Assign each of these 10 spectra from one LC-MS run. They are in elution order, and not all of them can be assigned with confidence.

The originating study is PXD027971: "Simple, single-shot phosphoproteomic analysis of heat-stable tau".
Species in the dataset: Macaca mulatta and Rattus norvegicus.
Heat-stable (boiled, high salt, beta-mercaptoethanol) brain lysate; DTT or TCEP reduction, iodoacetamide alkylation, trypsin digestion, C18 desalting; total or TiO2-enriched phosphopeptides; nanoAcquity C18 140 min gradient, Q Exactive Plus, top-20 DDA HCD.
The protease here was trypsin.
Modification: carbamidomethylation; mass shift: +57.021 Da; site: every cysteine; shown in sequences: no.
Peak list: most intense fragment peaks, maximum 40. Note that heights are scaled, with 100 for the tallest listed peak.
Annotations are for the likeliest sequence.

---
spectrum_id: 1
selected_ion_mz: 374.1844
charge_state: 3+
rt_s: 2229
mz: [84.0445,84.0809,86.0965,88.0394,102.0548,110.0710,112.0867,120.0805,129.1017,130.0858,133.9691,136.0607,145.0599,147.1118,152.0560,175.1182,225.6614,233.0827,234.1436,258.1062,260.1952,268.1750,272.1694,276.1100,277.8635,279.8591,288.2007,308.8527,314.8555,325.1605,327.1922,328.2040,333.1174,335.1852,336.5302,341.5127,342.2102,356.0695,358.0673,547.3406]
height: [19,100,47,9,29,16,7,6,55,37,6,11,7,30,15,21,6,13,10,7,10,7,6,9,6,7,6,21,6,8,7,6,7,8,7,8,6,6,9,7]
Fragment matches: immonium E-H2O = 84.0445; immonium K-NH3 = 84.0809; immonium L/I = 86.0965; immonium E = 102.0548; immonium H = 110.0710; y1-H2O = 129.1017; y1-NH3 = 130.0858; y1 = 147.1118; y2 = 260.1952; b3-H3PO4 = 335.1852
Ranking: {"KS[+79.9663]HEAEVLK": "90%"}
Theoretical neutral mass: 1119.5325 Da

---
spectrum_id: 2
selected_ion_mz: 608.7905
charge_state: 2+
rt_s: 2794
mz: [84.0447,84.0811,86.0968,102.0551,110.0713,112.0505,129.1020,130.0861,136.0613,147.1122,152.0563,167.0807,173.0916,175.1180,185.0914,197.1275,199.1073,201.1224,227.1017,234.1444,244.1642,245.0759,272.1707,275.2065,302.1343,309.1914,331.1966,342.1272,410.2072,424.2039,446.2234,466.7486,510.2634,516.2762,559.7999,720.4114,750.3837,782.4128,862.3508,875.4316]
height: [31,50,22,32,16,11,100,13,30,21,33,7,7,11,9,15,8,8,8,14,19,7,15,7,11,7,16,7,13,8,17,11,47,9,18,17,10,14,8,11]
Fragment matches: immonium K-NH3 = 84.0811; immonium L/I = 86.0968; immonium H = 110.0713; y1-H2O = 129.1020; y1-NH3 = 130.0861; y1 = 147.1122; y2 = 244.1642; y8-H3PO4++ = 410.2072; y9-H3PO4++ = 466.7486; y10-H3PO4++ = 510.2634; y5 = 516.2762; prec-H3PO4++ = 559.7999; y7 = 750.3837; b9-H3PO4 = 875.4316
Ranking: {"VSLS[+79.9663]PHSANPK": "99%"}
Theoretical neutral mass: 1215.5649 Da; Source protein: NAC alpha domain containing (Nacad, A0ABK0L8A8); Location: 1410-1420

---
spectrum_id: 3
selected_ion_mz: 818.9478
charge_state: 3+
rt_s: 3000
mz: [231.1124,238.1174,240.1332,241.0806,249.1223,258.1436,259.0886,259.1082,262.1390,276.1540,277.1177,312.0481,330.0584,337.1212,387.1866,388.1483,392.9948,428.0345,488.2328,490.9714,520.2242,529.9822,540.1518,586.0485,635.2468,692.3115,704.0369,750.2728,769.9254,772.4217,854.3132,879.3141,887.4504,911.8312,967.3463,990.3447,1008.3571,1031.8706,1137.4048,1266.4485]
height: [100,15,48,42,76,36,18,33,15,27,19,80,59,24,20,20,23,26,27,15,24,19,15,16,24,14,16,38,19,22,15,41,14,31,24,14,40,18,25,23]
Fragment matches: internal EE-H2O = 241.0806; a2 = 249.1223; y2-H2O = 258.1436; internal EE = 259.0886; b2-H2O = 259.1082; y2 = 276.1540; b2 = 277.1177; y3-H2O = 387.1866; b3-H2O = 388.1483; y4 = 520.2242; y5 = 635.2468; y6 = 750.2728; y14-H3PO4++ = 854.3132; y7 = 879.3141; y15-H3PO4++ = 911.8312; y8-H2O = 990.3447; y8 = 1008.3571; y9 = 1137.4048; y10 = 1266.4485
Ranking: {"EFEEDS[+79.9663]DEKEEEEDDDEEK": "99%"}
Theoretical neutral mass: 2453.8279 Da; Source protein: 17S U2 SnRNP complex component HTATSF1 (Htatsf1, A6KSQ2); Location: 634-652

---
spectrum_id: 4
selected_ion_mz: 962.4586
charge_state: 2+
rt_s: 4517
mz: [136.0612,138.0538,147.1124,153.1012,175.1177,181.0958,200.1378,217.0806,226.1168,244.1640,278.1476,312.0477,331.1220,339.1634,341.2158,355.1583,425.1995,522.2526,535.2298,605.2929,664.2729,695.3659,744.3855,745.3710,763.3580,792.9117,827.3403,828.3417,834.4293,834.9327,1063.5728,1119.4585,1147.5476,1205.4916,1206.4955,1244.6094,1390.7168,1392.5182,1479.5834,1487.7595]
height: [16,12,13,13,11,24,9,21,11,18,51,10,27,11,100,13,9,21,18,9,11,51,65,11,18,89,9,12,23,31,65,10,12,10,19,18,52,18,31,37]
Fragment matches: y1 = 147.1124; internal PQ = 226.1168; y2 = 244.1640; b4-H3PO4 = 339.1634; y3 = 341.2158; internal PQE = 355.1583; internal PPTE = 425.1995; internal PPPTE = 522.2526; y6 = 695.3659; y14++ = 744.3855; b8-H3PO4 = 763.3580; y15++ = 792.9117; y16-H3PO4++ = 834.4293; y16-H3PO4++ isotope = 834.9327; y10 = 1063.5728; y13 = 1390.7168; y14 = 1487.7595
Ranking: {"SAT[+79.9663]PPPTEPASLPQEPPK": "80%", "S[+79.9663]ATPPPTEPASLPQEPPK": "15%"}
Source protein: G3BP stress granule assembly factor 2 (G3bp2, A0ABK0L449); Location: 242-259

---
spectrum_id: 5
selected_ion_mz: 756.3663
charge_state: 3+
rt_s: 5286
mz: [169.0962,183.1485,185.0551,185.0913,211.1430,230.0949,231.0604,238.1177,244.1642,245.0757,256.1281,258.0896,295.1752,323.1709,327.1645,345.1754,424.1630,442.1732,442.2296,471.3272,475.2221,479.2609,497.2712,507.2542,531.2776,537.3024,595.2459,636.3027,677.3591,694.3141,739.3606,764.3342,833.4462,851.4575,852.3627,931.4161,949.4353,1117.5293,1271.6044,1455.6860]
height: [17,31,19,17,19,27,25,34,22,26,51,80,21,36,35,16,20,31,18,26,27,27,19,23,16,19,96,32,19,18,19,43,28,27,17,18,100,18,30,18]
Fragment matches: b2-H2O = 169.0962; internal PI-CO = 183.1485; internal PS = 185.0913; internal PI = 211.1430; internal PC-CO = 230.0949; y2 = 244.1642; b3-H2O = 256.1281; internal PC = 258.0896; internal PGPA = 323.1709; b4-H2O = 327.1645; b4 = 345.1754; internal PCPS = 442.1732; b5 = 442.2296; y9++ = 475.2221; y5-H3PO4 = 497.2712; internal PSPGPA = 507.2542; b6-H2O = 537.3024; y5 = 595.2459; y13++ = 636.3027; y6 = 694.3141; y9-H3PO4 = 851.4575; y9-H2O = 931.4161; y9 = 949.4353; y11 = 1117.5293; y13 = 1271.6044; y15 = 1455.6860
Ranking: {"VSSAPIPCPSPGPAPSAVPSS[+79.9663]PK": "75%", "VSSAPIPCPSPGPAPSAVPS[+79.9663]SPK": "15%"}
Source protein: BAG family molecular chaperone regulator 3 (Bag3, A6IA08); Location: 368-390

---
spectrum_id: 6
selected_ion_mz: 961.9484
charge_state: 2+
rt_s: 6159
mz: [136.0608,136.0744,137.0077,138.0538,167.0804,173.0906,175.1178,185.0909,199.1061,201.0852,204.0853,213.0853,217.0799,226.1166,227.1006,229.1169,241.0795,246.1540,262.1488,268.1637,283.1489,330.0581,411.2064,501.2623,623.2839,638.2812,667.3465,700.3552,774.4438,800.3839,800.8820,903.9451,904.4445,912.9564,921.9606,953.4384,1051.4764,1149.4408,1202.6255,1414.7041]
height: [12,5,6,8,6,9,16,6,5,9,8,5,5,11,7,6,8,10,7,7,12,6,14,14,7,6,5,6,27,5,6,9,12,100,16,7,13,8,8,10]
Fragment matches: internal AE-CO = 173.0906; y1 = 175.1178; internal PD-CO = 185.0909; internal AE = 201.0852; internal PD = 213.0853; internal QP = 226.1166; internal LD = 229.1169; b3-H3PO4 = 283.1489; b4-H3PO4 = 411.2064; b6-H3PO4 = 623.2839; y8 = 774.4438; prec-H3PO4++ = 912.9564; prec-NH3++ = 953.4384; b10-H3PO4 = 1051.4764; b10 = 1149.4408; y12 = 1202.6255; y14 = 1414.7041
Ranking: {"RGS[+79.9663]QPDAELDGAGTSLLR": "90%"}
Theoretical neutral mass: 1921.8895 Da; Source protein: Proline-rich transmembrane protein 3 (Prrt3, D3ZWQ0); Location: 848-865

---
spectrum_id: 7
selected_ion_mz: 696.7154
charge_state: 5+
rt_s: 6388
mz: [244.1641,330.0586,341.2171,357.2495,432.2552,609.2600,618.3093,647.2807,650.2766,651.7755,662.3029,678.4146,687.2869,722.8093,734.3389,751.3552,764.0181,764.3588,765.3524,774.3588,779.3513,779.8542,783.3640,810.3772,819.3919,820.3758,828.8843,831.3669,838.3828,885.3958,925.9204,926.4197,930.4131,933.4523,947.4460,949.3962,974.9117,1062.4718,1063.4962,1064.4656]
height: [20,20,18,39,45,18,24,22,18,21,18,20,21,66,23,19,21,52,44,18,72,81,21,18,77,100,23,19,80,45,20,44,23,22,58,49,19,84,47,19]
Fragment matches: y4 = 432.2552; y18+++ = 650.2766; b6-H2O = 662.3029; b7 = 751.3552; y15-H2O++ = 765.3524; y15++ = 774.3588; y9 = 819.3919; b8-H2O = 820.3758; b8 = 838.3828; y18-H3PO4++ = 925.9204; y10-NH3 = 930.4131; b9-H2O = 933.4523; y10 = 947.4460; y18++ = 974.9117; y11 = 1062.4718
Ranking: {"APHWTSASLTEAAAHPHS[+79.9663]PEMKDQGGSGEGLSR": "90%"}
Theoretical neutral mass: 3478.5361 Da; Source protein: Microtubule-associated protein 2 (Map2, P15146); Location: 11-43

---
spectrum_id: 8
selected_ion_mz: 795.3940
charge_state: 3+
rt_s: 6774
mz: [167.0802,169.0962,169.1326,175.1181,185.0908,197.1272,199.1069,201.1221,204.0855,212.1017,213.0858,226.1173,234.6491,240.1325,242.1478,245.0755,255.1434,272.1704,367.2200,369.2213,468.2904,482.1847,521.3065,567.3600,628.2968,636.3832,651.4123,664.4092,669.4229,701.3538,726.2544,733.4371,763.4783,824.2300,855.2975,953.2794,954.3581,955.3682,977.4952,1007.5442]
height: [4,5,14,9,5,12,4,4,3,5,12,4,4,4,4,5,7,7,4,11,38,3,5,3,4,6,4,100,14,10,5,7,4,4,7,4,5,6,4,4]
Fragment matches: internal PA = 169.0962; internal VP-CO = 169.1326; y1 = 175.1181; internal VP = 197.1272; internal LS = 201.1221; y4++ = 234.6491; internal QL = 242.1478; internal DE = 245.0755; y2-NH3 = 255.1434; y2 = 272.1704; y4 = 468.2904; y5 = 567.3600; b6-H2O = 651.4123; y6 = 664.4092; b6 = 669.4229; y7 = 763.4783; y9 = 1007.5442
Ranking: {"LKQLSVPAS[+79.9663]DEEDEVPVPVPR": "85%", "something else": "15%"}
Theoretical neutral mass: 2383.1672 Da; Source protein: ATP-binding cassette sub-family F member 1 (Abcf1, Q6MG08); Location: 101-121

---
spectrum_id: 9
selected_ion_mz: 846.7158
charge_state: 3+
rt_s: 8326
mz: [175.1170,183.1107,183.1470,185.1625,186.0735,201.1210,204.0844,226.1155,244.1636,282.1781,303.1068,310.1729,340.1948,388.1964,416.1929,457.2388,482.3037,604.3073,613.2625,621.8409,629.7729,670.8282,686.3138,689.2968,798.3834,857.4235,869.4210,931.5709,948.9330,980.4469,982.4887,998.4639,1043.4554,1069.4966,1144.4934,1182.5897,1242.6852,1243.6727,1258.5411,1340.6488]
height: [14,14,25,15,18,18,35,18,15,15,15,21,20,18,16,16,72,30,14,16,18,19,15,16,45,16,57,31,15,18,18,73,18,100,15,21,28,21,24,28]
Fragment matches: y2 = 310.1729; a5 = 388.1964; b5 = 416.1929; y3 = 457.2388; y4 = 604.3073; b13-H3PO4++ = 629.7729; b14-H3PO4++ = 686.3138; y6 = 798.3834; y7 = 869.4210; y17-H3PO4++ = 948.9330; y8-H2O = 980.4469; y8 = 998.4639; b11-H3PO4 = 1043.4554; y9 = 1069.4966; b12-H3PO4 = 1144.4934; y10 = 1182.5897; b13-H3PO4 = 1258.5411
Ranking: {"GIGGMKPS[+79.9663]MSDTNLAEAGHFFYK": "50%", "GIGGMKPSMS[+79.9663]DTNLAEAGHFFYK": "45%"}

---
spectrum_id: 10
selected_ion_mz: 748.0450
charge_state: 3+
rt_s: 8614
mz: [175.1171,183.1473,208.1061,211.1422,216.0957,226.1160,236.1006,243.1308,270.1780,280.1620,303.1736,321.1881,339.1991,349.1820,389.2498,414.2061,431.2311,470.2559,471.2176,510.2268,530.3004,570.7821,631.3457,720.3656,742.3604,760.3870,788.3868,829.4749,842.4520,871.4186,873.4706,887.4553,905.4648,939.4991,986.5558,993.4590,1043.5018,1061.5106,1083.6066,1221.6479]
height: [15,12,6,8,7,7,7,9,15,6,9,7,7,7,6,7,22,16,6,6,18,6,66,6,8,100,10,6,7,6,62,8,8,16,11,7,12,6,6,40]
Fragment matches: y1 = 175.1171; internal PL-CO = 183.1473; internal PL = 211.1422; internal SQ = 216.0957; internal LE = 243.1308; b3 = 270.1780; y2 = 303.1736; y3-NH3 = 414.2061; y3 = 431.2311; y4 = 530.3004; y5 = 631.3457; prec-NH3+++ = 742.3604; y6 = 760.3870; b8-H2O = 788.3868; y7 = 873.4706; b9-H2O = 887.4553; b9 = 905.4648; y8 = 986.5558; y18++ = 1043.5018; b11-H3PO4 = 1061.5106; y9 = 1083.6066
Ranking: {"VGIFSSQSVSS[+79.9663]PLLETVQQR": "70%", "VGIFSSQSVS[+79.9663]SPLLETVQQR": "20%"}
Source protein: Serine/arginine repetitive matrix 2 (Srrm2, A0A8I6A2Y2); Location: 1352-1371